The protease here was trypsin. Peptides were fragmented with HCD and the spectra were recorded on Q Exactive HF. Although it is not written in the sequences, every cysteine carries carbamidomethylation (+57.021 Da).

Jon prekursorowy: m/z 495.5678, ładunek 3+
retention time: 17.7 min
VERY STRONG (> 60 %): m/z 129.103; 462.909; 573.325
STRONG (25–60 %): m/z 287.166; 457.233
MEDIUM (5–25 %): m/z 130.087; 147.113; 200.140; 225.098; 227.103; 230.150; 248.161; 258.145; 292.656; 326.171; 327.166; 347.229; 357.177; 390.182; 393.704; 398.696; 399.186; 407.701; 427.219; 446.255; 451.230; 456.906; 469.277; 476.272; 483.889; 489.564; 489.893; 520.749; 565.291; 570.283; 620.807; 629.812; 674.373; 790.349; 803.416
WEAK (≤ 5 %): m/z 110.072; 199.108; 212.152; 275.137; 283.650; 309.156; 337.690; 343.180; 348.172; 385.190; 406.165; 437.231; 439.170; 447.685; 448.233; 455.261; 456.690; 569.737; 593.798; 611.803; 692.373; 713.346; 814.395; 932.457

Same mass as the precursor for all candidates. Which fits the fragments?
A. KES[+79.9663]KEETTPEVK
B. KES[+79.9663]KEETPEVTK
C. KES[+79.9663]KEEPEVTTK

KES[+79.9663]KEETPEVTK, candidate B. The counts of b and y ions that match are 10 for A, 14 for B and 8 for C.

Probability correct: 99%
Interpreted peaks:
147.11 y1
248.16 y2
347.23 y3
476.27 y4
573.33 y5
287.17 y5(2+)
674.37 y6
337.69 y6(2+)
803.42 y7
932.46 y8
258.15 b2
406.17 b6(2+)
456.69 b7(2+)
569.74 b9(2+)
129.10 y1-H2O
130.09 y1-NH3
565.29 y10-H3PO4(2+)
629.81 y11-H3PO4(2+)
327.17 b3-H3PO4
455.26 b4-H3PO4
292.66 b5-H3PO4(2+)
713.35 b6-H3PO4
357.18 b6-H3PO4(2+)
814.40 b7-H3PO4
407.70 b7-H3PO4(2+)
447.69 b7-H2O(2+)
520.75 b9-H3PO4(2+)
570.28 b10-H3PO4(2+)
620.81 b11-H3PO4(2+)
230.15 a2
462.91 p-H3PO4(3+)
489.56 p-H2O(3+)
489.89 p-NH3(3+)
199.11 internal-TP
227.10 internal-PE
326.17 internal-PEV
427.22 internal-TPEV